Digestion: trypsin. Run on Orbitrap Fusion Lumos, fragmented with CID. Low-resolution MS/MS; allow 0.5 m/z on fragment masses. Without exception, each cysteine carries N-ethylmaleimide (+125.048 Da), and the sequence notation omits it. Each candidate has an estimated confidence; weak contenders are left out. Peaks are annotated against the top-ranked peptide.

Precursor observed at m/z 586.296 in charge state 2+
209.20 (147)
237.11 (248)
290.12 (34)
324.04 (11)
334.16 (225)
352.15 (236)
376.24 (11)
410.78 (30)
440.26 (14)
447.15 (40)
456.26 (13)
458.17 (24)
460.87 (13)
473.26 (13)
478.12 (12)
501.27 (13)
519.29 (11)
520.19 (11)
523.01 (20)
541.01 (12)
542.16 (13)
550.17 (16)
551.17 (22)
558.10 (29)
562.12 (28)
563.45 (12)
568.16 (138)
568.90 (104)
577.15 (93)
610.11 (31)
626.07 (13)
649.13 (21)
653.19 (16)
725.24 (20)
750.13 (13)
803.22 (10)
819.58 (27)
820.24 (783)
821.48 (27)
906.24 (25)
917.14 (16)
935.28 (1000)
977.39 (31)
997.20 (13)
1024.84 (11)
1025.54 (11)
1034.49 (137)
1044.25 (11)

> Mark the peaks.
mz,ion
209.20,a2+
237.11,b2+
334.16,b3-H2O+
352.15,b3+
410.78,y7++
447.15,y4+
562.12,b5+
577.15,p-H2O++
610.11,y5+
820.24,y7+
935.28,y8+
1034.49,y9+

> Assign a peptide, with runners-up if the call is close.
HVDPIYTGNR
Confidence: confident, 99%

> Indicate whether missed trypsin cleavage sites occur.
It has none.

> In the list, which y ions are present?
y4, y5, y7, y8 and y9.

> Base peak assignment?
That peak, m/z 935.28, is y8+: the last 8 residues (DPIYTGNR), charge 1+.